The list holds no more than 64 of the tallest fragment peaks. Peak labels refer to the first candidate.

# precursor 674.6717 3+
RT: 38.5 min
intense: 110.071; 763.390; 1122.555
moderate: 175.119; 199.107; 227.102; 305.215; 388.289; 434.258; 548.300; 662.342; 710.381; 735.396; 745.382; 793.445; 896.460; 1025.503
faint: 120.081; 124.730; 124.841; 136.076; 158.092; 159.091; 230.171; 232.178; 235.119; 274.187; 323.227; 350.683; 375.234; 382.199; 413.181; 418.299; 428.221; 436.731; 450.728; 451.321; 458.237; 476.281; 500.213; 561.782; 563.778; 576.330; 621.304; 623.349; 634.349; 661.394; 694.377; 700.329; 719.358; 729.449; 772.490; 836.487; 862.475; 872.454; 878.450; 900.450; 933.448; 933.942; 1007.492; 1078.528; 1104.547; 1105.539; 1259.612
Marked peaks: 175.119 y1, 274.187 y2, 375.234 y3, 476.281 y4, 623.349 y5, 710.381 y6, 896.460 y7, 1025.503 y8, 1122.555 y9, 561.782 y9^2, 1259.612 y10, 434.258 b1, 548.300 b2, 662.342 b3, 763.390 b4, 900.450 b5, 450.728 b5^2, 563.778 b7^2, 700.329 b9^2, 158.092 y1-NH3, 878.450 y7-H2O, 1007.492 y8-H2O, 1104.547 y9-H2O, 1105.539 y9-NH3, 621.304 y10-H2O^2, 745.382 b4-H2O, 634.349 a3, 735.396 a4, 872.454 a5, 199.107 internal PE-CO, 227.102 internal PE, 235.119 internal HP, 413.181 internal PEW, 500.213 internal PEWS, 110.071 imm. H, 120.081 imm. F, 159.091 imm. W, 305.215 whole tag
First choice: (+304.21)-ENNTHPEWSFTTVR
Posterior probability: 99%
Alternative assignments: nothing close
Modified residues: a TMTpro tag on the N-terminus
Calculated monoisotopic mass: 2020.9927 Da
Cleavages seen: 13 of 13
Protein match: Serine/threonine-protein kinase 26 (STK26, Q9P289)
Location: 317-330
Species: Homo sapiens
Neutral mass: 2020.993 Da

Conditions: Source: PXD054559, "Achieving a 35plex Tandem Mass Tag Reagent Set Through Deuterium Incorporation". Taxonomy: Homo sapiens. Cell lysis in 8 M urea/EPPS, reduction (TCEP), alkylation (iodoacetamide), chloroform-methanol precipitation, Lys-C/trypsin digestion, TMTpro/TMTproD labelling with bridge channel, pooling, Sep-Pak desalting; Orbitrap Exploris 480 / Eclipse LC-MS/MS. Recorded for this sample: material: cells. Proteins were proteolysed with trypsin. Fragmentation by HCD.